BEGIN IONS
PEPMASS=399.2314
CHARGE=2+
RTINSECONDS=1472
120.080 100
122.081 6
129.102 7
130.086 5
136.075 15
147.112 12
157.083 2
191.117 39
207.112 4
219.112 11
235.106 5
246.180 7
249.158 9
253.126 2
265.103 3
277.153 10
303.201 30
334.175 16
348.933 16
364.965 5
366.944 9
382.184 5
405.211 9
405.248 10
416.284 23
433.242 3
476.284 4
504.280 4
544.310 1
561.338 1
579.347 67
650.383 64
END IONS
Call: FAYLGVK
Match confidence: firm
Alternative assignments: none
Modified residues: none
Chemical formula: C40H60N8O9
Theoretical neutral mass: 796.4483 Da
Intensity explained: 86%
Bond coverage: 6 of 6
From protein: MORN repeat-containing protein (SS50377_17979, V6LDT1)
Protein's organism: Spironucleus salmonicida
Measured neutral mass: 796.448 Da
Order taken from the database: none
Fragment ions: 120.080 [imm. F], 579.347 [y5], 650.383 [y6], 191.117 [a2], 303.201 [y3], 416.284 [y4], 334.175 [internal YLG], 136.075 [imm. Y], 147.112 [y1], 219.112 [b2], 277.153 [internal YL], 405.211 [internal AYLG], 249.158 [internal YL-CO], 129.102 [y1-H2O], 246.180 [y2], 235.106 [internal AY], 130.086 [y1-NH3], 207.112 [internal AY-CO], 433.242 [internal YLGV]

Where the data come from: The sample is from Spironucleus salmonicida. Sample conditions: extract: native anti-HA co-immunoprecipitation eluate. Peptides were generated by digestion with trypsin. MS instrument: Orbitrap Fusion Lumos.